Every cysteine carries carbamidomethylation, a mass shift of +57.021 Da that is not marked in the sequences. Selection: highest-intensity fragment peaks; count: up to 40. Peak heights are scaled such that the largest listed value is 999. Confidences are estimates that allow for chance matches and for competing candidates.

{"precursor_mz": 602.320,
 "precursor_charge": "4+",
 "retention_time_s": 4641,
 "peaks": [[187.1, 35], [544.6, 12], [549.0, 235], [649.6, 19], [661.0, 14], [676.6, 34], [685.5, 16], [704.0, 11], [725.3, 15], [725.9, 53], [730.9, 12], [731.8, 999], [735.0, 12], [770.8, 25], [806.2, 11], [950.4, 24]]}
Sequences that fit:
1. TIPDKQLAAVFHTHGGPENVKF [probable]
Molecular formula: C110H168N30O31
Theoretical neutral mass: 2405.2492 Da
Share of listed intensity explained: 71%
Protein: Alcohol dehydrogenase (adh1, P00332)
Termini: one end was not made by the enzyme
Order taken from the database: T1-I2, P3-A8, A9-E18, N19-F22
Matched peaks:
y14++	770.8
y20+++	731.8
b18++	950.4
a2+	187.1

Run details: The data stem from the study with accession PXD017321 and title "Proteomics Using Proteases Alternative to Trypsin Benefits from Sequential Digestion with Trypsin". Source organism: Schizosaccharomyces pombe OY26. The sample: strain: oy26; material: whole cell lysate; extract: in-gel digest with AspN. Enzyme: Asp-N. Acquisition: CID on LTQ Orbitrap Elite. Fragment m/z values are accurate only to about 0.5.